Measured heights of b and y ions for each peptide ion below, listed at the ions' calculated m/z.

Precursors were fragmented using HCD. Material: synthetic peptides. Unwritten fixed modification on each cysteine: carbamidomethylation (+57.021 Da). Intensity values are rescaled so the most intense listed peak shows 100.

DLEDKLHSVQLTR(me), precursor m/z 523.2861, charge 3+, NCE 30
189.135 | 15.00 "y1",
229.118 | 27.00 "b2",
290.182 | 7.00 "y2",
358.161 | 5.00 "b3",
403.266 | 15.00 "y3",
426.217 | 13.00 "b7^2",
427.746 | 18.01 "y7^2",
469.733 | 15.00 "b8^2",
473.188 | 2.00 "b4",
484.288 | 8.00 "y8^2",
531.325 | 40.99 "y4",
548.335 | 18.99 "y9^2",
605.849 | 42.99 "y10^2",
630.393 | 18.99 "y5",
670.370 | 100.00 "y11^2",
714.367 | 3.00 "b6",
717.425 | 36.01 "y6",
851.426 | 3.00 "b7",
854.484 | 29.00 "y7",
967.568 | 6.00 "y8"

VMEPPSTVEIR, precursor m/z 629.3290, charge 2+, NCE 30
175.119 | 3.00 "y1",
231.116 | 16.00 "b2",
288.203 | 7.00 "y2",
360.159 | 4.00 "b3",
401.227 | 16.00 "y7^2",
417.246 | 4.00 "y3",
449.753 | 100.00 "y8^2",
516.314 | 3.00 "y4",
617.362 | 3.00 "y5",
704.394 | 5.00 "y6",
801.446 | 24.00 "y7",
898.499 | 45.00 "y8",
1027.542 | 13.00 "y9",
1158.582 | 1.00 "y10"

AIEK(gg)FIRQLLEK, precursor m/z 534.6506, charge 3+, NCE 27
147.113 | 2.00 "y1",
185.128 | 11.00 "b2",
276.155 | 1.00 "y2",
314.171 | 1.00 "b3",
389.239 | 1.00 "y3",
393.745 | 2.00 "y6^2",
450.287 | 2.00 "y7^2",
523.821 | 4.00 "y8^2",
607.356 | 1.00 "b9^2",
644.890 | 13.00 "y9^2",
709.412 | 100.00 "y10^2",
765.954 | 7.00 "y11^2"

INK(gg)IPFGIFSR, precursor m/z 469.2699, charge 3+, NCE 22
175.119 | 2.00 "y1",
205.113 | 3.00 "y3^2",
228.134 | 10.00 "b2",
235.640 | 2.00 "b3^2",
261.655 | 7.00 "y4^2",
262.151 | 9.00 "y2",
290.166 | 3.00 "y5^2",
292.182 | 5.00 "b4^2",
340.708 | 6.00 "b5^2",
409.219 | 68.02 "y3",
412.227 | 100.00 "y7^2",
414.242 | 7.00 "b6^2",
442.753 | 10.00 "b7^2",
468.769 | 9.00 "y8^2",
470.272 | 25.00 "b3",
499.295 | 4.00 "b8^2",
522.303 | 15.00 "y4",
579.325 | 96.00 "y5",
583.356 | 42.99 "b4",
589.838 | 24.00 "y9^2",
646.859 | 32.01 "y10^2",
680.409 | 2.00 "b5",
726.393 | 27.00 "y6",
823.446 | 60.01 "y7",
827.477 | 6.00 "b6",
884.499 | 18.01 "b7",
936.530 | 3.00 "y8",
997.583 | 2.00 "b8"

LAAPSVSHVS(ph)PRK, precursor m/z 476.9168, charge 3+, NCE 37
147.113 | 7.00 "y1",
185.128 | 100.00 "b2",
256.166 | 10.00 "b3",
353.218 | 14.00 "b4",
400.267 | 66.02 "y3",
402.200 | 11.00 "y6^2",
445.716 | 4.00 "y7^2",
495.250 | 6.00 "y8^2",
539.319 | 12.00 "b6",
567.265 | 4.00 "y4",
587.292 | 7.00 "y10^2",
658.330 | 4.00 "y12^2",
803.392 | 5.00 "y6",
890.424 | 9.00 "y7"

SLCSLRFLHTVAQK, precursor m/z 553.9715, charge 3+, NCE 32
147.113 | 21.00 "y1",
201.123 | 23.00 "b2",
275.171 | 7.00 "y2",
342.195 | 5.00 "y6^2",
346.208 | 17.00 "y3",
359.189 | 5.00 "b6^2",
361.154 | 3.00 "b3",
432.723 | 1.00 "b7^2",
445.277 | 8.00 "y4",
489.266 | 3.00 "b8^2",
546.325 | 20.00 "y5",
550.322 | 3.00 "y9^2",
557.795 | 20.00 "b9^2",
606.864 | 6.00 "y10^2",
608.319 | 17.00 "b10^2",
650.380 | 32.01 "y11^2",
657.853 | 13.00 "b11^2",
683.383 | 12.00 "y6",
693.372 | 12.00 "b12^2",
717.371 | 5.00 "b6",
730.396 | 100.00 "y12^2",
757.401 | 4.00 "b13^2",
786.938 | 5.00 "y13^2",
796.468 | 1.00 "y7",
864.440 | 8.00 "b7",
943.536 | 1.00 "y8",
977.524 | 16.00 "b8",
1114.583 | 8.00 "b9",
1314.699 | 1.00 "b11"

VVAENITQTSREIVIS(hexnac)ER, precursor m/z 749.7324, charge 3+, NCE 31
175.119 | 2.00 "y1",
199.144 | 22.00 "b2",
270.181 | 5.00 "b3",
399.224 | 1.00 "b4",
626.351 | 1.00 "b6",
696.870 | 3.00 "y10^2",
707.357 | 2.00 "y4",
760.899 | 5.00 "y11^2",
806.425 | 3.00 "y5",
811.423 | 29.00 "y12^2",
867.965 | 9.00 "y13^2",
924.987 | 24.00 "y14^2",
989.508 | 22.00 "y15^2",
1025.027 | 100.00 "y16^2",
1074.561 | 8.00 "y17^2"

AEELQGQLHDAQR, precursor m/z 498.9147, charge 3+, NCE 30
175.119 | 12.33 "y1",
201.087 | 95.90 "b2",
303.178 | 6.85 "y2",
313.654 | 15.06 "y5^2",
330.130 | 32.89 "b3",
370.196 | 12.33 "y6^2",
374.215 | 27.39 "y3",
434.225 | 4.11 "y7^2",
443.214 | 1.37 "b4",
462.736 | 100.00 "y8^2",
489.242 | 41.09 "y4",
526.765 | 35.62 "y9^2",
583.307 | 63.04 "y10^2",
626.300 | 71.24 "y5",
647.829 | 65.77 "y11^2",
712.350 | 8.22 "y12^2",
739.385 | 42.46 "y6",
867.443 | 8.22 "y7",
924.465 | 57.52 "y8",
1052.523 | 13.70 "y9"

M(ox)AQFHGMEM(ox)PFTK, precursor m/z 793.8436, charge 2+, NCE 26
147.113 | 12.00 "y1",
219.080 | 16.00 "b2",
248.160 | 39.99 "y2",
347.138 | 64.01 "b3",
395.229 | 9.00 "y3",
492.282 | 100.00 "y4",
494.207 | 16.00 "b4",
547.244 | 28.00 "y9^2",
548.206 | 26.00 "b9^2",
631.266 | 54.98 "b5",
684.807 | 37.99 "y11^2",
899.400 | 9.00 "y7",
948.370 | 37.01 "b8",
956.422 | 85.99 "y8",
1095.406 | 89.01 "b9",
1240.549 | 46.00 "y10",
1339.527 | 10.00 "b11"